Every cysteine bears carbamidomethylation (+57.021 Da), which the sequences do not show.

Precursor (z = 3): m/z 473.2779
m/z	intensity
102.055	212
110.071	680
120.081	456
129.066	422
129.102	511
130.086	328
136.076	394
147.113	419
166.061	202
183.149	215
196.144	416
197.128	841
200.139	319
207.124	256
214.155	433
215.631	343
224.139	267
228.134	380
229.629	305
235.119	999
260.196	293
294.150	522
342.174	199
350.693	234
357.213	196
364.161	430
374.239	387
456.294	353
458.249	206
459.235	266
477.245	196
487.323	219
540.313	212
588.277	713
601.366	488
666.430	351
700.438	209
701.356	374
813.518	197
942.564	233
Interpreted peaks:
m/z 147.113: y1 +K
m/z 260.196: y2 +L
m/z 374.239: y3 +N
m/z 487.323: y4 +I
m/z 601.366: y5 +N
m/z 700.438: y6 +V
m/z 813.518: y7 +L
m/z 942.564: y8 +E
m/z 540.313: y9^2+ +H
m/z 129.102: y1-18
m/z 130.086: y1-17
m/z 357.213: y3-17
m/z 224.139: b2-18
m/z 458.249: b4-18
m/z 459.235: b4-17
m/z 229.629: b4-18^2+
m/z 588.277: b5-17
m/z 294.150: b5-18^2+
m/z 701.356: b6-17
m/z 350.693: b6-18^2+
m/z 214.155: a2
m/z 200.139: internal NI-28
m/z 207.124: internal PH-28
m/z 228.134: internal NI
m/z 235.119: internal PH
m/z 342.174: internal NIN
m/z 364.161: internal PHE
m/z 477.245: internal IPHE
m/z 102.055: immonium E
m/z 110.071: immonium H
What it could be:
  QIPHELVNINLK, high, 99%
Molecular formula: C64H108N18O18 | Calculated monoisotopic mass: 1416.8089 Da | Error: +2.1 ppm | Share of listed intensity explained: 73% | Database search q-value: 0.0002 | From protein: Glutathione S-transferase omega (MEDL_40796, A0A8S3TAG4) | Protein positions: 57-68 | Measured neutral mass: 1416.812 Da | Order not shown by the fragments: Q1-P3

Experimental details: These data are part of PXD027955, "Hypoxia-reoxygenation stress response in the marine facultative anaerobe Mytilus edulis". The sample was prepared from Mytilus edulis. Recorded for this sample: material: digestive gland mitochondria; extract: phosphoprotein enrichment; treatment: hypoxia-reoxygenation (10 min anoxia, 15 min reoxygenation). The proteins underwent trypsin digestion. The instrument used was Q Exactive.